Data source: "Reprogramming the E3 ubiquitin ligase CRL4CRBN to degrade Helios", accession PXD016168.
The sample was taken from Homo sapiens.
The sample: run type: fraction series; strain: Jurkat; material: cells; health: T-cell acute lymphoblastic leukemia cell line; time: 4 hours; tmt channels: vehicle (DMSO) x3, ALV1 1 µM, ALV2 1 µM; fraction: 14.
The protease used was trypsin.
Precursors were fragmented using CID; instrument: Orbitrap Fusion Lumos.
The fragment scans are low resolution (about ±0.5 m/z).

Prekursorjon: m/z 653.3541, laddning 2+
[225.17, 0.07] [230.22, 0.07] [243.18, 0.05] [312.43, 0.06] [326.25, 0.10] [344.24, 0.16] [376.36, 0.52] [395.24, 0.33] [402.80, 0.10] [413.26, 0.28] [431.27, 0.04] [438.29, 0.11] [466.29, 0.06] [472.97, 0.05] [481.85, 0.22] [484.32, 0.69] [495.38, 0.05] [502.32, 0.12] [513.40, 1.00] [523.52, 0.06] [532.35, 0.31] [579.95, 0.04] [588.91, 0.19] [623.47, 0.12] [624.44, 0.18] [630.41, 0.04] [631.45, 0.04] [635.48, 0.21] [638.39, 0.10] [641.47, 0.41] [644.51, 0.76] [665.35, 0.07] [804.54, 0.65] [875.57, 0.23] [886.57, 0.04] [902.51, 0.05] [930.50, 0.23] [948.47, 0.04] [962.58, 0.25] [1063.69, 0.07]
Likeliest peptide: [Acetyl]-SLTSAYQHK[TMT6plex] (prob. 99%)
Intensity explained: 88% | Bonds covered: 8 of 8 | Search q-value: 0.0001 | Source protein: Nck-associated protein 1-like (NCKAP1L, P55160) | Protein's organism: Homo sapiens
Identified fragments: 376.36 [y1+]; 513.40 [y2+]; 641.47 [y3+]; 804.54 [y4+]; 402.80 [y4++]; 875.57 [y5+]; 438.29 [y5++]; 962.58 [y6+]; 481.85 [y6++]; 1063.69 [y7+]; 532.35 [y7++]; 588.91 [y8++]; 243.18 [b2+]; 344.24 [b3+]; 431.27 [b4+]; 502.32 [b5+]; 665.35 [b6+]; 930.50 [b8+]; 495.38 [y2-H2O+]; 623.47 [y3-H2O+]; 624.44 [y3-NH3+]; 472.97 [y6-H2O++]; 523.52 [y7-H2O++]; 579.95 [y8-H2O++]; 225.17 [b2-H2O+]; 326.25 [b3-H2O+]; 413.26 [b4-H2O+]; 484.32 [b5-H2O+]; 902.51 [a8+]; 644.51 [p-H2O++]